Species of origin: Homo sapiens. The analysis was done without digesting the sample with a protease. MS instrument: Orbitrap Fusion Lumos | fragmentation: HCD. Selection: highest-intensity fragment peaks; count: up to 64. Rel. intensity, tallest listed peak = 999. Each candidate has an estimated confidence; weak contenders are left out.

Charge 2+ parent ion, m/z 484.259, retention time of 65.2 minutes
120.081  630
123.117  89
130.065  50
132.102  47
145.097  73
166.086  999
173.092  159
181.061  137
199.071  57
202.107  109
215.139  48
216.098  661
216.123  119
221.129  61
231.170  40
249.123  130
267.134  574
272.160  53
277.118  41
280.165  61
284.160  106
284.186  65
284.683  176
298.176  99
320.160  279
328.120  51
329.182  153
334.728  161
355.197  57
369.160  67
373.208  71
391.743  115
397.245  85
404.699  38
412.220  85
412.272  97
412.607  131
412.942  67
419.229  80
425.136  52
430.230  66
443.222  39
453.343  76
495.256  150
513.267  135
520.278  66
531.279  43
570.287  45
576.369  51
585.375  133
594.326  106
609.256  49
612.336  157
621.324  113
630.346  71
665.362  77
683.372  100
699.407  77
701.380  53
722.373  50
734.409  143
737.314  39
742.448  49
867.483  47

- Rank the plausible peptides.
  SQITTVATF
Estimated confidence: near certain

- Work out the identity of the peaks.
  120.081 = Imm-F | 145.097 = internal AT-CO | 166.086 = y1 | 173.092 = internal AT | 199.071 = b2-NH3 | 215.139 = internal IT | 216.098 = b2 | 249.123 = y2-H2O | 267.134 = y2 | 272.160 = internal TVA | 320.160 = y3-H2O | 329.182 = b3 | 373.208 = internal TTVA | 412.220 = b4-H2O | 419.229 = y4-H2O | 430.230 = b4 | 513.267 = b5-H2O | 520.278 = y5-H2O | 531.279 = b5 | 612.336 = b6-H2O | 621.324 = y6-H2O | 630.346 = b6 | 683.372 = b7-H2O | 701.380 = b7 | 734.409 = y7-H2O

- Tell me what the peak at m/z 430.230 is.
  That peak, m/z 430.230, is b4: the first 4 residues (SQIT), charge 1+.

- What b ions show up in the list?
  b2, b3, b4, b5, b6 and b7.

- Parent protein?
  Di-N-acetylchitobiase (CTBS, Q01459), residues 76 to 84.

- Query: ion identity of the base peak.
  m/z 166.086: y1, the last residue (F), charge 1+.